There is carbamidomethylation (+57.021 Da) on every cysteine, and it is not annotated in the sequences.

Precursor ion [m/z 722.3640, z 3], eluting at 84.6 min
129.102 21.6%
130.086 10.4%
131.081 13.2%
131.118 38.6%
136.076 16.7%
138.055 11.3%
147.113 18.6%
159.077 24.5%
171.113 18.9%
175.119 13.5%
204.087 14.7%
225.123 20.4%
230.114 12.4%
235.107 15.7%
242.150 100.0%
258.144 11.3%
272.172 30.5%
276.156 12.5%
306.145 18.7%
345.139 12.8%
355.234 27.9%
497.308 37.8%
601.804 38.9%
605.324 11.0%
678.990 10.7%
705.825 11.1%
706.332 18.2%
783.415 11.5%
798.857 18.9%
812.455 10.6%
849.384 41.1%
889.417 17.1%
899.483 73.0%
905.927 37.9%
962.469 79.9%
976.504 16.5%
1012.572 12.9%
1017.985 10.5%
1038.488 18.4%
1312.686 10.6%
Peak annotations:
* 147.113 = y1
* 276.156 = y2
* 705.825 = y11^2+
* 798.857 = y13^2+
* 849.384 = y14^2+
* 905.927 = y15^2+
* 962.469 = y16^2+
* 242.150 = b2
* 355.234 = b3
* 129.102 = y1-H2O
* 130.086 = y1-NH3
* 258.144 = y2-H2O
* 1017.985 = y17-NH3^2+
* 225.123 = b2-NH3
* 131.081 = int. TG-CO
* 159.077 = int. TG
* 706.332 = y11^2+ isotope
Proposed peptide: LQLLTGEHRPEDEEELEK, fairly high, 90%
Modifications: none | Molecular formula: C92H149N25O35 | Precursor error: +2.5 ppm | Bond coverage: 7 of 17 | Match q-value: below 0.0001 | From protein: Metaxin-1 (MTX1, Q13505) | Location: 300-317 | Precursor neutral mass: 2164.070 Da | Stretches of unproven order: L1-Q2, G6-E7, H8-L16

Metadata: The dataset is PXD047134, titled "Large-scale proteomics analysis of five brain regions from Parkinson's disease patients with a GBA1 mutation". The sample was prepared from Homo sapiens. The sample: material: brain tissue; clinical group: idiopathic Parkinson's disease. The digestion used trypsin. The instrument was Q Exactive HF, and the fragmentation method was HCD.